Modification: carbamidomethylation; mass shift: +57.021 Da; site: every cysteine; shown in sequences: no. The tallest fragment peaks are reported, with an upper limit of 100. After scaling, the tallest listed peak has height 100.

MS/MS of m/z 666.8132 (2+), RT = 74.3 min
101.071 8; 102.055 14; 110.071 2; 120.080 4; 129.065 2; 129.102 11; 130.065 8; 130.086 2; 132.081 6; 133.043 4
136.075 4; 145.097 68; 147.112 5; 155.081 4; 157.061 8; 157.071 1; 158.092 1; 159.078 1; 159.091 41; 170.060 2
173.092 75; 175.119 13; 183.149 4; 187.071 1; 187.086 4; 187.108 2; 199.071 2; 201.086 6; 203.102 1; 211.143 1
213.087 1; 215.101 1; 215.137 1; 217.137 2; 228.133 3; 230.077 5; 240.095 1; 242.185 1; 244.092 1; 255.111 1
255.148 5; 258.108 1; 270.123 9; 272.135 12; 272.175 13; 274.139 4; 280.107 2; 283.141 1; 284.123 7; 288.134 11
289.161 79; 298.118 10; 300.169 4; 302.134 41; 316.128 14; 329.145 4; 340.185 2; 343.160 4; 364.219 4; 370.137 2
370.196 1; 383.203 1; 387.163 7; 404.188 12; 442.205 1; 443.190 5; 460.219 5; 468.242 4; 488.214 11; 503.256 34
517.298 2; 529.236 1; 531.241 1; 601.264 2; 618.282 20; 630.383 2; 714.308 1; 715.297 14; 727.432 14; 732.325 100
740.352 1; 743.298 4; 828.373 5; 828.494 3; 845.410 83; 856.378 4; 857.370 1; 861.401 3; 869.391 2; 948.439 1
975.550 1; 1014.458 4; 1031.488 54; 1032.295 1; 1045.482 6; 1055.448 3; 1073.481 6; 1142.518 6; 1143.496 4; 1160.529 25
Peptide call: TAEWINDVDNR
Probability: 0.99
Molecular formula: C56H85N17O21
Theoretical neutral mass: 1331.6106 Da
Error: +0.9 ppm
Share of listed intensity explained: 81%
Bonds covered: 9 of 10
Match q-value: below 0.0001
Protein: Pyruvate kinase (MEDL_68275, A0A8S3VRA1)
Position in protein: 465-475
Organism: Mytilus edulis
Order taken from the database: T1-A2
What each peak is:
- imm(E), 102.06
- a2, 145.10
- b2-18, 155.08
- y1-17, 158.09
- imm(W), 159.09
- b2, 173.09
- y1, 175.12
- int DV-28, 187.11
- int AE, 201.09
- int DV, 215.10
- int IN, 228.13
- int ND, 230.08
- y2-17, 272.14
- int WI-28, 272.18
- a3, 274.14
- b3-18, 284.12
- int EW-28, 288.13
- y2, 289.16
- int EW-18, 298.12
- int WI, 300.17
- b3, 302.13
- int EW, 316.13
- int NDV, 329.15
- int IND, 343.16
- y3-17, 387.16
- y3, 404.19
- a4, 460.22
- b4, 488.21
- y4, 503.26
- int WIND, 529.24
- y5, 618.28
- y6-18, 714.31
- y6-17, 715.30
- y6, 732.33
- y7, 845.41
- y8-17, 1014.46
- y8, 1031.49
- y9-18, 1142.52
- y9-17, 1143.50
- y9, 1160.53

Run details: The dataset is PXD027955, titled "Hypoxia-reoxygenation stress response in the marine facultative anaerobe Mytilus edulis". Sample organism: Mytilus edulis. The digestion used trypsin. MS/MS acquired on Q Exactive.